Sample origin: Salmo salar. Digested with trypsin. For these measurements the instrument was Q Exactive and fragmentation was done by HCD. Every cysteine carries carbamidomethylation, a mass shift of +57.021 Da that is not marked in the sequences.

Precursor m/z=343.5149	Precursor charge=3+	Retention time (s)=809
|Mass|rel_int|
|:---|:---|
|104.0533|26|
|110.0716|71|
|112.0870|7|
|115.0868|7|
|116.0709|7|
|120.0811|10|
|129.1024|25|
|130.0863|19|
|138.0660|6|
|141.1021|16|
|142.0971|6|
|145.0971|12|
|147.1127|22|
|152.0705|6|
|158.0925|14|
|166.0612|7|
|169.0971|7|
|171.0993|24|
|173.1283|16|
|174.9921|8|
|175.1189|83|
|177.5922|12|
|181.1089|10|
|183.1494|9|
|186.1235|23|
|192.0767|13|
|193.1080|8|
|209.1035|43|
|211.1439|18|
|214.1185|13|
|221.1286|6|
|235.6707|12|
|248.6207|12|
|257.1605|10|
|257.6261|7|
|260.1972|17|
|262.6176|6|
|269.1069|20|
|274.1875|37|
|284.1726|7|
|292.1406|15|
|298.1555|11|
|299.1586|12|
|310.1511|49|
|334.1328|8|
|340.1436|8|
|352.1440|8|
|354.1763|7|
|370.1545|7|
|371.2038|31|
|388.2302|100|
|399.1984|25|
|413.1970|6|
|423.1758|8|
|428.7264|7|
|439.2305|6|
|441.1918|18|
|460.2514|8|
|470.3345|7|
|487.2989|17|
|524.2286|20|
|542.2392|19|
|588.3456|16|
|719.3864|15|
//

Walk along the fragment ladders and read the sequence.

Precursor: m/z 343.5149; charge: 3+; neutral mass: 1027.523 Da.

y series, C-terminal residue first, counted from water plus a proton (19.018):
y1 175.1189: +156.1011 = R
y2 274.1875: +99.0686 = V
y3 388.2302: +114.0427 = N
y4 487.2989: +99.0687 = V
y5 588.3456: +101.0467 = T
y6 719.3864: +131.0408 = M
Step from the final y ion to the whole peptide (MH+): 309.14 = an open gap

The b ladder begins at 1.007 (a proton) and is read from the N-terminus:
b(n) 310.1511: +309.1438 = an open gap
b(n) 441.1918: +131.0407 = M
b(n) 542.2392: +101.0474 = T

The steps fix {309.1438}MTVNVR, where a mass stands for residues that they leave open.

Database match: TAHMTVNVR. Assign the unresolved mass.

The gap of 309.1438 is TAH, calculated 309.144.
Its calculated mass is 1027.523 Da, and the precursor gives 1027.523.

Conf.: high
Identified fragments: y1 +R 175.1189 | y2 +V 274.1875 | y3 +N 388.2302 | y4 +V 487.2989 | y5 +T 588.3456 | y6 +M 719.3864 | y7++ +H 428.7264 | b3 +TAH 310.1511 | b4 +M 441.1918 | b5 +T 542.2392 | y1-NH3 158.0925 | y2-NH3 257.1605 | y3-NH3 371.2038 | b3-H2O 292.1406 | b5-H2O 524.2286 | b5-H2O++ 262.6176 | a2 145.0971 | a4 413.1970 | AH-CO internal 181.1089 | VN-CO internal 186.1235 | AH internal 209.1035 | VN internal 214.1185 | HM internal 269.1069 | AHM internal 340.1436 | HMT-H2O internal 352.1440 | HMT internal 370.1545 | imm. M 104.0533 | imm. H 110.0716 | imm. R-NH3 112.0870